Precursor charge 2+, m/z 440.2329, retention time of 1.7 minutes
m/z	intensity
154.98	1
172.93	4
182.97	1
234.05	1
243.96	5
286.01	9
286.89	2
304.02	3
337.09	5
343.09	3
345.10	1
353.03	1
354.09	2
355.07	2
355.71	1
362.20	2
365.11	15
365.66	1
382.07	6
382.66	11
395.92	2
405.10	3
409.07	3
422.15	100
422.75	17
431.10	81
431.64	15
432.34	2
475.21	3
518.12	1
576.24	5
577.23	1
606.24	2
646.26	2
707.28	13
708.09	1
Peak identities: 475.21 is y4+, 707.28 is y6+, 354.09 is y6++, 172.93 is b2+, 405.10 is b4+, 646.26 is b6+, 431.10 is p-H2O++, 708.09 is y6+ isotope
Peptide call: ATTMIQSK (confident)
Modified residues: none | Chemical formula: C36H66N10O13S | Calculated monoisotopic mass: 878.4532 Da | Precursor mass error: -2.2 ppm | Bond coverage: 3 of 7 | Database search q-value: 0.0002 | Protein's organism: Homo sapiens | Termini: one end was not made by the enzyme

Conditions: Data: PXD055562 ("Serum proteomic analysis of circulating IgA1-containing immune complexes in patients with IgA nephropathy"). The origin of the sample is Homo sapiens. The sample: material: blood serum; extract: monomeric IgA1 fraction. The digest was prepared with trypsin. The peptides were measured on LTQ Orbitrap Velos. The fragment scans are low resolution (about ±0.5 m/z).